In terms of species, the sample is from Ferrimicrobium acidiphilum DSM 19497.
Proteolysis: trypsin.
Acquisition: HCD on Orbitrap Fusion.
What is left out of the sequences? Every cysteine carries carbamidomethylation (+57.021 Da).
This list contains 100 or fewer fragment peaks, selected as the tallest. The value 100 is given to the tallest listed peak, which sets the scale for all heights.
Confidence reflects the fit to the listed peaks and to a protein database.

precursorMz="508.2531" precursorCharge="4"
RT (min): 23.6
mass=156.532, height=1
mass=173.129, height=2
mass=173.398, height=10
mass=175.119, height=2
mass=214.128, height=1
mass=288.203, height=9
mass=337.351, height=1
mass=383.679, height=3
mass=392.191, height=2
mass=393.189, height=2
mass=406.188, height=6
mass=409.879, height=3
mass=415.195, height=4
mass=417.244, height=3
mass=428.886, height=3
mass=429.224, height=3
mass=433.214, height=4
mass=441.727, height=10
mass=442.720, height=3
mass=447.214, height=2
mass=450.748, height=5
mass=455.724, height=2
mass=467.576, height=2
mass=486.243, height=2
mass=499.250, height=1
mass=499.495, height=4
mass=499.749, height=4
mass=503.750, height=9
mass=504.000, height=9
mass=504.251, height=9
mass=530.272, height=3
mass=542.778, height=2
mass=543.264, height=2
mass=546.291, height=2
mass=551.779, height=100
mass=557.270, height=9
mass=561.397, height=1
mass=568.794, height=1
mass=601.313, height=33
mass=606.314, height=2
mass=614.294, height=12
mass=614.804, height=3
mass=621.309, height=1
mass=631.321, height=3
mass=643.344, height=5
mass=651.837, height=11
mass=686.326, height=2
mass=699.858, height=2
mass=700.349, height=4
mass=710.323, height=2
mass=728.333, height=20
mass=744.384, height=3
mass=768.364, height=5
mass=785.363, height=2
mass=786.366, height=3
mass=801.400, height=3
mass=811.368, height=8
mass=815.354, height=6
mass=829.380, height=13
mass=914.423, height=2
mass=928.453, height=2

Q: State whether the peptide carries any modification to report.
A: No, there is none to report.

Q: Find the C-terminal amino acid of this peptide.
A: Residue: arginine (R).

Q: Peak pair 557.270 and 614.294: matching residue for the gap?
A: A difference of 57.024 is observed; it matches glycine (G), residue mass 57.021.

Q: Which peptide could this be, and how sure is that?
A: GRVEDGNTVSDRTPEEIR
Match probability: 99%

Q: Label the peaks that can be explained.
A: y1 175.119; b2 214.128; y2 288.203; b8-H2O++ 406.188; b8++ 415.195; y3 417.244; y7++ 450.748; b9-H2O++ 455.724; y8-H2O++ 499.250; y8-NH3++ 499.749; p-H2O++++ 503.750; p-NH3++++ 504.000; p-NH3++++ M+1 504.251; y9-H2O++ 542.778; y9-NH3++ 543.264; y4 546.291; y9++ 551.779; b5 557.270; y10++ 601.313; b6 614.294; y5 643.344; y11++ 651.837; y12-H2O++ 699.858; y12-NH3++ 700.349; b7-H2O 710.323; b7 728.333; y6 744.384; y14-NH3++ 786.366; b8-H2O 811.368; b8 829.380; b9 928.453

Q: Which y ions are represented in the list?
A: y1, y2, y3, y4, y5, y6, y7, y9, y10 and y11.